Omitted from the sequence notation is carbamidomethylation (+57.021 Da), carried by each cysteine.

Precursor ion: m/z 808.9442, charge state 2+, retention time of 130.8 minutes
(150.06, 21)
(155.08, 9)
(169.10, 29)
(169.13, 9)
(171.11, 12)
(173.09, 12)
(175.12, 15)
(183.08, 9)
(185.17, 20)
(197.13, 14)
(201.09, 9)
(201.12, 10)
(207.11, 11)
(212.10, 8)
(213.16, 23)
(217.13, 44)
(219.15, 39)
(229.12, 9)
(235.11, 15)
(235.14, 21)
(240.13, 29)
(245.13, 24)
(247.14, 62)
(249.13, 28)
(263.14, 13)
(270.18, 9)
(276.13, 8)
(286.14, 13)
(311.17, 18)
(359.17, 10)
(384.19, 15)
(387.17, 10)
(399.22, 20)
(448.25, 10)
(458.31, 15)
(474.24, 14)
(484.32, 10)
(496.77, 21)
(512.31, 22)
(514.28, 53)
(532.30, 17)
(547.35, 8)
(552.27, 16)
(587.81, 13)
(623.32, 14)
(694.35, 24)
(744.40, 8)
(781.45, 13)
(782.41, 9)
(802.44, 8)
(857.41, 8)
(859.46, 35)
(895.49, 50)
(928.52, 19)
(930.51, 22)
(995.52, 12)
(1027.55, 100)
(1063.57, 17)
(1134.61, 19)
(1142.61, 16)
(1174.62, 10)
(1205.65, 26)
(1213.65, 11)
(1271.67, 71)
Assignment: FVVPFPAGGTADLIGR
Conf.: 99%
Modifications: none
Elemental formula: C76H117N19O20
Theoretical neutral mass: 1615.8722 Da
Intensity explained: 35%
From protein: Extra-cytoplasmic solute receptor (bugT, Q1LDG3)
Position in protein: 39-54
Protein's organism: Cupriavidus metallidurans
Neutral mass: 1615.874 Da
Order not fixed by the main ion series: F1-V2, P6-A7, G9-D12, L13-G15
Marked peaks: 175.12: y1 | 219.15: a2 | 247.14: b2 | 384.19: PAGGT internal | 399.22: DLIG internal | 458.31: y4 | 514.28: y11(2+) | 587.81: y12(2+) | 802.44: y8 | 859.46: y9 | 1027.55: y11 | 1174.62: y12 | 1271.67: y13

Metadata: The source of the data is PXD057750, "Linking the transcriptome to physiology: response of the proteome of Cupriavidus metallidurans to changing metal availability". Organism: Cupriavidus metallidurans CH34. The sample: medium: Tris-buffered mineral salt medium with sodium gluconate. Enzymatic digestion was performed using trypsin. Note that the data were acquired on Orbitrap Exploris 480 with HCD fragmentation.